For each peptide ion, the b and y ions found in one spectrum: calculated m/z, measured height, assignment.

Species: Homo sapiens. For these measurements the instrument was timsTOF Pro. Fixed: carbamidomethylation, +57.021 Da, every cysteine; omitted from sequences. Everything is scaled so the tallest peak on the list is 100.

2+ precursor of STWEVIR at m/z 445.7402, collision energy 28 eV
288.20	11% y2
387.27	13% y3
516.31	100% y4
702.39	25% y5
803.44	19% y6

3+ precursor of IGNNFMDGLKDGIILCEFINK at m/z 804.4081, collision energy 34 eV
285.16	73% b3
374.24	65% y3
399.20	57% b4
462.24	81% y7++
518.78	53% y8++
546.27	70% b5
631.80	65% b12++
677.31	41% b6
688.34	97% b13++
725.39	87% y12++
792.33	69% b7
801.42	67% b15++
810.38	54% y6
810.44	69% y14++
867.96	84% y15++
923.47	61% y7
933.48	24% y16++
945.96	42% b17++
962.44	45% b9
1007.01	100% y17++
1036.55	75% y8
1064.03	62% y18++
1090.54	7% b10
1121.06	57% y19++
1133.06	58% b20++
1149.57	62% y20++
1205.56	7% b11
1206.66	46% y10
1262.58	52% b12
1321.68	43% y11
1375.67	65% b13

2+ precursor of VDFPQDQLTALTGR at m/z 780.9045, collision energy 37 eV
215.10	20% b2
232.14	22% y2
333.19	37% y3
362.17	28% b3
446.27	12% y4
459.22	35% b4
517.31	57% y5
587.28	23% b5
618.36	100% y6
702.31	18% b6
731.44	23% y7
830.37	21% b7
859.50	59% y8
943.45	39% b8
974.53	54% y9
1044.50	15% b9
1102.59	32% y10
1199.64	54% y11
1228.62	6% b11
1329.67	15% b12
1346.71	13% y12
1461.73	2% y13

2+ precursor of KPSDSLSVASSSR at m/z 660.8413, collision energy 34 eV
313.19	18% b3
428.21	14% b4
515.25	25% b5
806.44	15% y8
893.47	30% y9
1008.50	100% y10
1095.53	14% y11

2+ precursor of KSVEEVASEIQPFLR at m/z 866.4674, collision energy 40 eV
532.32	59% y4
660.38	59% y5
672.36	70% b6
743.39	55% b7
773.47	100% y6
959.47	36% b9
989.54	62% y8
1060.58	62% y9
1072.55	35% b10
1159.65	43% y10
1200.61	43% b11
1288.69	49% y11

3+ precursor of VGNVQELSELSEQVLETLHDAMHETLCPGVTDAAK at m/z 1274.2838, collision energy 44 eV
404.21	100% y4
498.27	39% b5
627.31	57% b6
740.39	46% b7
758.40	70% y8
918.43	51% y9
956.47	25% b9
1268.61	23% y23++
1333.13	46% y24++
1376.65	50% y25++

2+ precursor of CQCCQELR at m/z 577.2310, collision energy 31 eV
289.10	100% b2
417.25	57% y3
449.13	59% b3
545.30	50% y4
705.33	73% y5
865.37	35% y6
993.42	53% y7

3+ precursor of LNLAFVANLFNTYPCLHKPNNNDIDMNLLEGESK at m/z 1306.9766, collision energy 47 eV
412.26	100% b4
420.21	47% y4
549.25	83% y5
658.39	58% b6
662.34	85% y6
1020.50	90% y9
1477.68	25% y13
1595.75	44% y27++

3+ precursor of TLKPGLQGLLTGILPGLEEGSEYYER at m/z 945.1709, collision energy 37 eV
440.29	58% b4
454.78	67% b9++
467.22	11% y3
561.85	50% b11++
590.36	81% b12++
610.39	50% b6
646.90	65% b13++
703.44	45% b14++
714.82	100% y12++
771.36	50% y13++
846.36	55% y6
903.38	25% y7
908.56	32% b9
966.06	46% b19++
994.57	56% b20++
1021.64	37% b10
1032.43	32% y8
1048.53	6% y19++
1161.47	38% y9
1184.14	59% b23++
1292.79	55% b13
1330.20	38% b25++
1331.57	38% y11
1405.88	31% b14
1428.63	39% y12

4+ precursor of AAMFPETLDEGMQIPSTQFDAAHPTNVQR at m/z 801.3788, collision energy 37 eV
303.18	46% y2
628.31	99% y11++
692.34	63% y12++
714.39	38% y6
748.33	69% b7
834.91	79% y15++
851.45	92% y7
861.42	85% b8
955.48	66% y17++
993.52	59% y9
1049.51	62% y19++
1105.49	41% b10
1108.55	35% y10
1114.03	80% y20++
1162.51	41% b11
1171.55	100% y21++

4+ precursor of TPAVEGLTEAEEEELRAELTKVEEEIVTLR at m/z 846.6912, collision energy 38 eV
270.14	56% b3
369.21	50% b4
389.25	56% y3
488.32	12% y4
498.26	56% b5
544.30	6% y9++
555.28	26% b6
601.40	45% y5
608.35	63% y10++
668.36	34% b7
715.42	48% y12++
730.45	31% y6
859.49	40% y7
977.97	24% b18++
988.53	100% y8
1087.60	17% y9
1149.08	38% b21++
1243.65	38% y21++
1358.70	29% y23++
1443.75	23% y25++